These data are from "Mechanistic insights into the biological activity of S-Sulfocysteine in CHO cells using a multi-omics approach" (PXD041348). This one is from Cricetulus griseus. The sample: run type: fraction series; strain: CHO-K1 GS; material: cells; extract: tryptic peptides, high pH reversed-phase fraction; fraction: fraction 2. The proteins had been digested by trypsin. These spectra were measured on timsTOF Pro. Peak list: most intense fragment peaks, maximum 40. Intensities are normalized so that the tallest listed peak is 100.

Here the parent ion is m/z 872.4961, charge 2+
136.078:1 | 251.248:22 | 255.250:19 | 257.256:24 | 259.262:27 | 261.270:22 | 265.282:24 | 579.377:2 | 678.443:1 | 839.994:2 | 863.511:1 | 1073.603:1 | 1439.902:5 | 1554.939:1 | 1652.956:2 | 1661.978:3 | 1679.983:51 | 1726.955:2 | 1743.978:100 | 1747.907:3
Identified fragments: 579.377 -> y2, 678.443 -> y3, 1439.902 -> y7, 1554.939 -> y8, 1743.978 -> precursor
Top hit: [Acetyl]-M[Oxidation]DK[TMTpro]SELVQK[TMTpro]
Certainty: high
Molecular formula: C63[13C]14H132N14[15N]4O24S
Bond coverage: 4 of 8
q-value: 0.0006
Measured neutral mass: 1742.978 Da
Order taken from the database: K3-L6, Q8-K9